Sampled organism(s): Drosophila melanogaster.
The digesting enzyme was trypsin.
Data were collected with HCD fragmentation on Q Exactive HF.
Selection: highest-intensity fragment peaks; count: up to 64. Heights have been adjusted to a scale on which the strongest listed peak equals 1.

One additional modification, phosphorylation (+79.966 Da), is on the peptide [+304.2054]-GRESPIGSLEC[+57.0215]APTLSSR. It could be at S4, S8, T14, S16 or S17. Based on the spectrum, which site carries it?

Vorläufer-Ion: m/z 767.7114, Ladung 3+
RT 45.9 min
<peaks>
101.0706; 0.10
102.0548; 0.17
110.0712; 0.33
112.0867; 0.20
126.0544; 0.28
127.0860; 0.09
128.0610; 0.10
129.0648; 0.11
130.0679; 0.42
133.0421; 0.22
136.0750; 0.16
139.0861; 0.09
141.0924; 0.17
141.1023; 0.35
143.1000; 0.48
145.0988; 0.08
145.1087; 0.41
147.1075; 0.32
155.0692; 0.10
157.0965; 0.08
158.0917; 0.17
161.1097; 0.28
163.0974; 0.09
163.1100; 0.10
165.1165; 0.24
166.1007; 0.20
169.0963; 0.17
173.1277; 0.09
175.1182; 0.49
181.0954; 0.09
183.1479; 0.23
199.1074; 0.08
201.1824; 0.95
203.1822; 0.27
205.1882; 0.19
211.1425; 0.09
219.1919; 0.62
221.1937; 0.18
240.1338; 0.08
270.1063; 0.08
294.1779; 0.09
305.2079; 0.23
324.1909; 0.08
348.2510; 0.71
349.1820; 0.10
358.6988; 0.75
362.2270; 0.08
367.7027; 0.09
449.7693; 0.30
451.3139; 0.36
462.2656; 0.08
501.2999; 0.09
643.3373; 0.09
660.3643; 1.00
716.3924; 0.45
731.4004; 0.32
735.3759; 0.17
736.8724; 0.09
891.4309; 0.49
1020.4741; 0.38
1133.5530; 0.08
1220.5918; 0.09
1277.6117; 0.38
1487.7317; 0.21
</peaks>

The position is S4, as in [+304.2054]-GRES[+79.9663]PIGSLEC[+57.0215]APTLSSR. With the modification on S4 there is a fit to y11 at 1220.5918, y12 at 1277.6117 and y14 at 1487.7317; with it on S8 there is not. Judged by y6 at 660.3643, y8 at 891.4309 and y12 at 1277.6117, the fit is to S4 and not to T14. Checked against y6 at 660.3643, y8 at 891.4309 and y12 at 1277.6117: S4 fits, no fit for S16.

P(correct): 99%
Peak labels: immonium E 102.0548, immonium R-NH3 112.0867, immonium C(cam) 133.0421, y1-NH3 158.0917, y1 175.1182, b3++ 324.1909, y3 349.1820, b4-H3PO4++ 358.6988, y4 462.2656, y6-NH3 643.3373, y6 660.3643, b4-H3PO4 716.3924, y7 731.4004, y14-H2O++ 735.3759, b11-H3PO4++ 736.8724, y8 891.4309, y9 1020.4741, y10 1133.5530, y11 1220.5918, y12 1277.6117, y14 1487.7317